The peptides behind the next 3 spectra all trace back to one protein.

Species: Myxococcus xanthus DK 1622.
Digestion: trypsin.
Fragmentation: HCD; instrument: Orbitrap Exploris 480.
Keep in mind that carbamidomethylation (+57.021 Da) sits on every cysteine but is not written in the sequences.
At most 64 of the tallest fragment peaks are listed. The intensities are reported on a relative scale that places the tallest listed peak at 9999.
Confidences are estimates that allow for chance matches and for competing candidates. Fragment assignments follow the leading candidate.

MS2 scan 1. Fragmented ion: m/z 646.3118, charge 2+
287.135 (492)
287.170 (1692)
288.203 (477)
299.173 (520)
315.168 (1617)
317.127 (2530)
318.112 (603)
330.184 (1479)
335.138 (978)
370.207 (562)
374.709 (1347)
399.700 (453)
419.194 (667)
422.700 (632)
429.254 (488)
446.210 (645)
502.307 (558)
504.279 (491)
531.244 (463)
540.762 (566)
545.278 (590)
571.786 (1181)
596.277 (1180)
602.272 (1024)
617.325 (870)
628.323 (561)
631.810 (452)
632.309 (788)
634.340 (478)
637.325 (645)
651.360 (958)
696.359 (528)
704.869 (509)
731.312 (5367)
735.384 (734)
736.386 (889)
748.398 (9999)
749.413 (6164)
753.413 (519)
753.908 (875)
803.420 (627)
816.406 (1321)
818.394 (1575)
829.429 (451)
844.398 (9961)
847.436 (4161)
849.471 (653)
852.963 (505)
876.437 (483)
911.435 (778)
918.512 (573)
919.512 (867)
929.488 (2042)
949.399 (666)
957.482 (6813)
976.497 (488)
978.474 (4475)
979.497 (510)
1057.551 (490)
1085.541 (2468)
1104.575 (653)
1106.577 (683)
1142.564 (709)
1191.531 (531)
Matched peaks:
mz,ion
335.14,y(3) +QGM
602.27,b(5)
731.31,b(6) +E
844.40,b(7) +I
422.70,b(7)^2
957.48,b(8) +L
1085.54,b(9) +Q
1142.56,b(10) +G
571.79,b(10)^2
317.13,y(3)-H2O
318.11,y(3)-NH3
816.41,a(7)
929.49,a(8)
1057.55,a(9)
299.17,internal LQG
Call: RVCGEEILQGM - 99%

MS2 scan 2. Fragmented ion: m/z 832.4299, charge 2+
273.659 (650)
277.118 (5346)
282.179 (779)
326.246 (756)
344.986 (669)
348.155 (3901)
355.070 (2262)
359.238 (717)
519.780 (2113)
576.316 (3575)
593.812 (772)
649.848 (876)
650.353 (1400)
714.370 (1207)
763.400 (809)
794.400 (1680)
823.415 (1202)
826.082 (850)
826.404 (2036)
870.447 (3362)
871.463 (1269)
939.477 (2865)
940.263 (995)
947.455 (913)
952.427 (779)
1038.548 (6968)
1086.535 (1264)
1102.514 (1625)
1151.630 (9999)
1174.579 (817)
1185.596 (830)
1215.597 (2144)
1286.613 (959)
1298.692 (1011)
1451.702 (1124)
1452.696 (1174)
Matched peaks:
mz,ion
794.40,y(7)
1451.70,y(13)
326.25,b(3) +VLL
870.45,b(8)
1038.55,b(10) +PA
519.78,b(10)^2
1151.63,b(11) +L
576.32,b(11)^2
1298.69,b(12) +F
649.85,b(12)^2
714.37,b(13)^2 +E
348.16,y(3)-H2O
823.42,parent-H2O^2
277.12,internal FE
282.18,internal PAL
1452.70,y(13) 13C
Call: VLLDDKADPALFEAF - 99%

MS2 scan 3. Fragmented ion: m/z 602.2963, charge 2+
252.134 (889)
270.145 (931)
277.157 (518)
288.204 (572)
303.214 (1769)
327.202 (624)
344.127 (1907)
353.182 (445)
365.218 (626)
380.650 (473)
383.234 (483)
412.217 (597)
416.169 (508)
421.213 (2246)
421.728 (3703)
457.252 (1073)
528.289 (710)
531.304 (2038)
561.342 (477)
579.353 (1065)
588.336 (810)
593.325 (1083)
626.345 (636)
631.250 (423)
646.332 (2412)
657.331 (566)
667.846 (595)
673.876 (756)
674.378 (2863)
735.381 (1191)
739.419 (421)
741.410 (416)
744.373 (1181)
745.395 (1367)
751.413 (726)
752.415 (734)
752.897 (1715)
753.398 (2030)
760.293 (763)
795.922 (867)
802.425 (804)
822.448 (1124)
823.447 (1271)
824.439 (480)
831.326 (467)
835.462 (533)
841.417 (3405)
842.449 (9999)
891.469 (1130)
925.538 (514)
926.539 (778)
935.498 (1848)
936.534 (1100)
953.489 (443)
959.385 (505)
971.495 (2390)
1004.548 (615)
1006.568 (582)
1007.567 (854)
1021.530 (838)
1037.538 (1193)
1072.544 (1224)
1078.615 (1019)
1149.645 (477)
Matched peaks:
mz,ion
288.20,y(2) +IR
531.30,y(4) +GW
646.33,y(5) +D
745.40,y(6) +V
842.45,y(7) +P
421.73,y(7)^2
971.50,y(8) +E
1072.54,y(9) +T
457.25,y(3)-NH3
824.44,y(7)-H2O
953.49,y(8)-H2O
344.13,b(3)-H2O
Call: MTEPVDGWIR - 99%

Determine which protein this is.
Iron-containing redox enzyme family protein (MXAN_3534, Q1D6J5).

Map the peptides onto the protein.
VLLDDKADPALFEAF (31-45), MTEPVDGWIR (56-65), RVCGEEILQGM (173-183).

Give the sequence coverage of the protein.
covered=36; length=250 residues; coverage=14%